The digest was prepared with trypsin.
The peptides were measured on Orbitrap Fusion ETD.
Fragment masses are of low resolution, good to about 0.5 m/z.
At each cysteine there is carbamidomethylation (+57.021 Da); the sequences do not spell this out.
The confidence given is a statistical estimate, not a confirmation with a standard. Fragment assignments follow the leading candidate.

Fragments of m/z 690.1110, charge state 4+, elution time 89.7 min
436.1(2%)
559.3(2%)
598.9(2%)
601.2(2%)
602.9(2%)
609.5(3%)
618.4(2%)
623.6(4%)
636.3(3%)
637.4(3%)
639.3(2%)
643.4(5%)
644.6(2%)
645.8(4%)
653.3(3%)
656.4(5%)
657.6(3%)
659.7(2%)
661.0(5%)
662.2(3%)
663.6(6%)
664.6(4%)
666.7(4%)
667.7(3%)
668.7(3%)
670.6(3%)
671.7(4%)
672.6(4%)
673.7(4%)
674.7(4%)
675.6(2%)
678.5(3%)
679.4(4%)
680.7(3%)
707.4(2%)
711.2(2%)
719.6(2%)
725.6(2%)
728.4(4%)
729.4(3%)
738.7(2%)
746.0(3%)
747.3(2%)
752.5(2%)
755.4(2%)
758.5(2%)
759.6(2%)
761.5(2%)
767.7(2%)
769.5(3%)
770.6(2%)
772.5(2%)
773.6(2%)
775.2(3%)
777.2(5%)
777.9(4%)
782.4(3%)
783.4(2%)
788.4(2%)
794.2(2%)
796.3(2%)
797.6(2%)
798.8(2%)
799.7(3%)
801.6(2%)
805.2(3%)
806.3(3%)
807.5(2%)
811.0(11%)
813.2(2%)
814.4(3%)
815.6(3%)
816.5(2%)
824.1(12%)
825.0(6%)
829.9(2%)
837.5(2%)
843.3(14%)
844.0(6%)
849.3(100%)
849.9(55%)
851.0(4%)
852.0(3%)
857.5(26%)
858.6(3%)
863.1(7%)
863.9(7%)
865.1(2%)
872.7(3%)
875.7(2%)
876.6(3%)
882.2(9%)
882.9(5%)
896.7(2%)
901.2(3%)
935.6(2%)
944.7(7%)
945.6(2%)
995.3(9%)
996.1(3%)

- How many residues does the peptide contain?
  Peptide length = 24 residues.

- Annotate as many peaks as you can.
  679.4 y5+, 843.3 y13++, 995.3 y16++, 811.0 y20+++, 656.4 b7+, 824.1 y21-H2O+++, 857.5 y22-H2O+++ or y22-NH3+++, 657.6 b7+ M+1

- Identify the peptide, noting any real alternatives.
  AVVGEEALTSDDLLYLEFLQKFEK - near certain

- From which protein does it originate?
  V-type proton ATPase subunit B, brain isoform (Atp6v1b2, P62814), residues 437 to 460.